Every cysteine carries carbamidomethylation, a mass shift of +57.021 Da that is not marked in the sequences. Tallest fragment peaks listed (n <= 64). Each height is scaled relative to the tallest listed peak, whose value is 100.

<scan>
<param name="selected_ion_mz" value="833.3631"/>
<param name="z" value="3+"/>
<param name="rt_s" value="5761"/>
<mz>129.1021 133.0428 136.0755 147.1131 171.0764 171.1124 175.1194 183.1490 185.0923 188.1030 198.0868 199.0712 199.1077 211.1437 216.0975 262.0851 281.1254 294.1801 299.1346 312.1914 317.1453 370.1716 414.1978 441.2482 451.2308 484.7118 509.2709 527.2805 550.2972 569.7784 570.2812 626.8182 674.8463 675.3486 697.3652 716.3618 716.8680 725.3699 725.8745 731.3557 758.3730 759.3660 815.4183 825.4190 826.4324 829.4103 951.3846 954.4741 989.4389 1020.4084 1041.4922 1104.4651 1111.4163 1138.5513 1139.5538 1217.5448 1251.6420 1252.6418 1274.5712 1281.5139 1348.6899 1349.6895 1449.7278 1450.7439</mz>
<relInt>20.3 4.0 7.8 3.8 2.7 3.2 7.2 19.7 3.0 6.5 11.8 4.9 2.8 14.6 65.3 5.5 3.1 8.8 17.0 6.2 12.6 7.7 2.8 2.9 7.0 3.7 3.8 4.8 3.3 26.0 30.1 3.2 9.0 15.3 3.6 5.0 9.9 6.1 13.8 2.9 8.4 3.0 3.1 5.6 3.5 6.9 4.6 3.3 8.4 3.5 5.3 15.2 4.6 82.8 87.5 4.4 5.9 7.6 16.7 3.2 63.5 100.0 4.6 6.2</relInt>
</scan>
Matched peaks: y1-H2O at 129.10 | imm C(cam) at 133.04 | imm Y at 136.08 | y1 at 147.11 | y2 at 294.18 | y3 at 441.25 | y6 at 758.37 | y7 at 829.41 | b9 at 951.38 | y8 at 989.44 | b19-H2O^2 at 1020.41 | y9 at 1104.47 | b10 at 1111.42 | y10 at 1217.54 | y11 at 1274.57 | b12 at 1281.51
Candidates:
* AGYKPGDDM[Oxidation]CLGLDCASTEFFK (almost certain, 99%)
Mods: oxidation on M9 | Chemical formula: C107H160N26O37S3 | Precursor error: +3.0 ppm | Matched intensity: 15% | Cleavages seen: 11 of 21 | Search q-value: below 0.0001 | Neutral mass: 2497.067 Da | Stretches of unproven order: A1-M9, S17-E19
Probable co-eluting peptide: NTTPLPSEQFVFER (2+), giving y1 at 175.12 | b2 at 216.10 | b3 at 317.15 | b4 at 414.20 | y3 at 451.23 | b5 at 527.28 | y4 at 550.30 | y5 at 697.37 | y6 at 825.42 | y8 at 1041.49 | y9 at 1138.55 | y10 at 1251.64 | y11 at 1348.69 | y12 at 1449.73

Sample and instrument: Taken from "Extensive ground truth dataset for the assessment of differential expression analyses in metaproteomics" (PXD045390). Digestion enzyme: trypsin. For these measurements the instrument was Orbitrap Exploris 480 and fragmentation was done by HCD.